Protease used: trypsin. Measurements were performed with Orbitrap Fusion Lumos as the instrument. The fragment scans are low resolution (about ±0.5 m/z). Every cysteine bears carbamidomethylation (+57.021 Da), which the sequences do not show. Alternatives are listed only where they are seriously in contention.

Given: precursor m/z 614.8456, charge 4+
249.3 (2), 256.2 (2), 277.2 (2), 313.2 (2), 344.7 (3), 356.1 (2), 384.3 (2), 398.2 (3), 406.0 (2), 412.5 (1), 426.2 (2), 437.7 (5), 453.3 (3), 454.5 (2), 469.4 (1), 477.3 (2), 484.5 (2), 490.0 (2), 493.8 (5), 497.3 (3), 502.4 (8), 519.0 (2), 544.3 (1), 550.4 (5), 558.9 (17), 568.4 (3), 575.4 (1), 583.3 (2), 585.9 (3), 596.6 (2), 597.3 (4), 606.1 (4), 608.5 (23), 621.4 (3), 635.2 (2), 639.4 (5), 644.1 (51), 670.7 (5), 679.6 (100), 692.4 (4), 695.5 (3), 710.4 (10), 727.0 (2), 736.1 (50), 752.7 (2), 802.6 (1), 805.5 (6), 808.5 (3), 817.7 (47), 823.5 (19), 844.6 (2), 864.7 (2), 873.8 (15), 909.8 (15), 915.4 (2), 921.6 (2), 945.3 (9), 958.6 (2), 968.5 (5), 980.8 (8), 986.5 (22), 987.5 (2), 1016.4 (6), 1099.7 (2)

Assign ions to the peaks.
344.7 → y5++
437.7 → y7++ +GE
502.4 → y8++ +E
558.9 → y9++ +L
608.5 → y10++ +V
644.1 → y11++ +A
679.6 → y12++ +A
736.1 → y13++ +I
817.7 → y14++ +Y
873.8 → y15++ +L
909.8 → y16++ +A
945.3 → y17++ +A
980.8 → y18++ +A
256.2 → b3+ +GPT
313.2 → b4+ +G
426.2 → b5+ +I
497.3 → b6+ +A
568.4 → b7+ +A
639.4 → b8+ +A
710.4 → b9+ +A
823.5 → b10+ +L
986.5 → b11+ +Y
585.9 → b13++ +IA
808.5 → y14-H2O++
692.4 → b9-H2O+
805.5 → b10-H2O+
968.5 → b11-H2O+
398.2 → a5+
987.5 → b11+ M+1

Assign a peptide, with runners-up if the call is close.
1. GPTGIAAAALYIAAVLEGEKRTQR (prob. 99%)

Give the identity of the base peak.
Identity of m/z 679.6: y12++ - the last 12 residues (AAVLEGEKRTQR), charge 2+.

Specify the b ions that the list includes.
b3, b4, b5, b6, b7, b8, b9, b10, b11 and b13.